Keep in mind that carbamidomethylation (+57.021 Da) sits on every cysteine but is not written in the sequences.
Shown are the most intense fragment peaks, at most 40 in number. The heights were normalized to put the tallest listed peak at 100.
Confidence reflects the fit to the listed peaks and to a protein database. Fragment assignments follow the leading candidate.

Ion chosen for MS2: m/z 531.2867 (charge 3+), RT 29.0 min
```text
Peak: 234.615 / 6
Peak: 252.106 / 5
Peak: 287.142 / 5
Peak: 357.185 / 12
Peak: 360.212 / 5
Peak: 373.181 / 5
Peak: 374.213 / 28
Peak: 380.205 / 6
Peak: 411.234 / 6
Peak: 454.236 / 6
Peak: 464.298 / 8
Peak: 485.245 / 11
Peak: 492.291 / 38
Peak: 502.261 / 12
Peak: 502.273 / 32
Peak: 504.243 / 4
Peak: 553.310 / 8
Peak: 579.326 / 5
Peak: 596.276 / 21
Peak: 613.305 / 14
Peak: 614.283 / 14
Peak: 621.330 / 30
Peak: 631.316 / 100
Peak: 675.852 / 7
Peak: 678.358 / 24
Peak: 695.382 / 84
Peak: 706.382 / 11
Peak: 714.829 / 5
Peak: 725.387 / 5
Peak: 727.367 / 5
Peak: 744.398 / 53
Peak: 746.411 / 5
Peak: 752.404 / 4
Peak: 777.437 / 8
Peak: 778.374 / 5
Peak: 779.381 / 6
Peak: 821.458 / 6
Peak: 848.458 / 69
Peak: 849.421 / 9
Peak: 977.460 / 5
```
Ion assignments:
- y3 +AQR, 374.21
- y4 +Q, 502.27
- y5 +E, 631.32
- y6 +I, 744.40
- y11^2+, 675.85
- y12^2+ +V, 725.39
- b5, 492.29
- b6 +E, 621.33
- b7 +G, 678.36
- b8 +K(+42.01), 848.46
- y3-NH3, 357.19
- y4-NH3, 485.25
- y5-H2O, 613.31
- y5-NH3, 614.28
- y6-NH3, 727.37
- y13-NH3^2+, 752.40
- a5, 464.30
Leading candidate: AAVHLEGK(+42.01)IEQAQR
Confidence: 90%
Mass error: -6.0 ppm
Intensity explained: 66%
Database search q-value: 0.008
From protein: Vinculin (VCL, P18206)
Precursor neutral mass: 1590.838 Da

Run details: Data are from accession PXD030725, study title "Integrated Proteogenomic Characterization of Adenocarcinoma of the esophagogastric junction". The biological material was derived from Homo sapiens. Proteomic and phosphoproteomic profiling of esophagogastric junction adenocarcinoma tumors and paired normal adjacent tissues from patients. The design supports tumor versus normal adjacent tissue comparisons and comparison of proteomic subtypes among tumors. The sample: material: esophagogastric junction tissue. The protease used was trypsin. The data come from autoflex.